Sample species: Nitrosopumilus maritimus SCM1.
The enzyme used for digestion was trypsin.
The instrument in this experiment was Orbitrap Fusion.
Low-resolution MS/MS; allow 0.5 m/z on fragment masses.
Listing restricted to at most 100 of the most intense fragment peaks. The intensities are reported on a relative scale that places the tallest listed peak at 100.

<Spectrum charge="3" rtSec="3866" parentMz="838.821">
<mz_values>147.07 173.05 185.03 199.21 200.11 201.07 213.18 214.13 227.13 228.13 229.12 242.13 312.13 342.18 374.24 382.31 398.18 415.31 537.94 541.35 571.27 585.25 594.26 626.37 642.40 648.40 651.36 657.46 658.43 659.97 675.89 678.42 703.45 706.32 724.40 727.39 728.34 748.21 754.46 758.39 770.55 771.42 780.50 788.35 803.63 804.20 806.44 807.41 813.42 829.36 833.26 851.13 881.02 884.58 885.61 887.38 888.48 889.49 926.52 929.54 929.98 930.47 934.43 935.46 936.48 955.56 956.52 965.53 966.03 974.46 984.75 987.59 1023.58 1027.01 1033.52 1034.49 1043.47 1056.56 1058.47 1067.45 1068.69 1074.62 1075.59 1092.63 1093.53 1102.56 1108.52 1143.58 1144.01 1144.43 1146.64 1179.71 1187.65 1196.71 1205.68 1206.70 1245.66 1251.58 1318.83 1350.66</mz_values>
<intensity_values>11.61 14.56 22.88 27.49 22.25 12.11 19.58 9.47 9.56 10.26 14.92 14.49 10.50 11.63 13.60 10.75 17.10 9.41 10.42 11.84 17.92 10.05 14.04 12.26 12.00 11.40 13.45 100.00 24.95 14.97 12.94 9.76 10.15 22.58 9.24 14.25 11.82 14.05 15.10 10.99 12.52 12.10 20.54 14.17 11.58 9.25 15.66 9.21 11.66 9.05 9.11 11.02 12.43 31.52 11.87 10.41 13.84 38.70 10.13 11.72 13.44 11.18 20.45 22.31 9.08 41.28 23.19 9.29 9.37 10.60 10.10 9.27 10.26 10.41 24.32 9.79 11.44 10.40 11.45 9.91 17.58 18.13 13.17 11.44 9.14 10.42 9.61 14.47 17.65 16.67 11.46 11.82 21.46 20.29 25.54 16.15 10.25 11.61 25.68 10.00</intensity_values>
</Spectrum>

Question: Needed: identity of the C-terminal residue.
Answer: Lysine, written K.

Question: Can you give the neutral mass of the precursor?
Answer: The expression (m/z − 1.00728) × 3 evaluates to 2513.441 Da.

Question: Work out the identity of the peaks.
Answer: y(6) (657.46), y(9) (955.56), y(8) (884.58), b(12) (1318.83), b(11) (1205.68), y(6) isotope (658.43), y(9) isotope (956.52), b(11)-H2O (1187.65), b(14)(2+) (780.50), y(11) (1196.71), b(10)-H2O (1074.62), y(10) (1068.69), b(11) isotope (1206.70), b(12)(2+) (659.97), y(3) (374.24), y(7) (770.55), y(8) isotope (885.61), b(5) (541.35), b(17)(2+) (929.54), y(1) (147.07), b(10) (1092.63), y(19)(2+) (1023.58), y(18)(2+) (987.59), b(10) isotope (1093.53)

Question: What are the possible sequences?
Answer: KPLMAYVTSTLIQLANIPSVNIK
Confidence: almost certain